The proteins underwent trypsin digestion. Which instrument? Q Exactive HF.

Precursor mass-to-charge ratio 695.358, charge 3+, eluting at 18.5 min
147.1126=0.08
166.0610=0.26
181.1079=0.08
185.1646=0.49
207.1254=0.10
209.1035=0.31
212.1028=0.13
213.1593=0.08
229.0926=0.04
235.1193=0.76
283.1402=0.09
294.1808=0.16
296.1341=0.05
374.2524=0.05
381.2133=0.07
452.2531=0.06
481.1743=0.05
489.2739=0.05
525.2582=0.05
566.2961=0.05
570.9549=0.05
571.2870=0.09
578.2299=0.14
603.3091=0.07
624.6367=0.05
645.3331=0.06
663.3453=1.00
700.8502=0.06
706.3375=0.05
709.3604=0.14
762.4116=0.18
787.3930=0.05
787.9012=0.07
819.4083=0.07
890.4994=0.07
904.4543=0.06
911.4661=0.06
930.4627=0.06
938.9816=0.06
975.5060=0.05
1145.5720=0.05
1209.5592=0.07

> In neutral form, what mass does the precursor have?
The calculation (m/z − 1.00728) × 3 returns 2083.052 Da.

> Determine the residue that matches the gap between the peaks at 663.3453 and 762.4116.
They sit 99.0663 apart, and that matches valine (V) (residue mass 99.0684).

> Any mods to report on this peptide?
Yes. Modification list: oxidation on M10.

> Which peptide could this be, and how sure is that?
VIPHNNDKEM(ox)KVPNASFK (very strong)

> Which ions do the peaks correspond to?
| m/z | ion |
|---|---|
| 147.1126 | y1 |
| 294.1808 | y2 |
| 381.2133 | y3 |
| 452.2531 | y4 |
| 566.2961 | y5 |
| 663.3453 | y6 |
| 762.4116 | y7 |
| 890.4994 | y8 |
| 819.4083 | y14^2 |
| 624.6367 | y16^3 |
| 213.1593 | b2 |
| 645.3331 | y6-H2O |
| 185.1646 | a2 |
| 207.1254 | PH-CO internal |
| 212.1028 | PN internal |
| 229.0926 | NN internal |
| 235.1193 | PH internal |
| 283.1402 | PNA internal |
| 578.2299 | PHNND internal |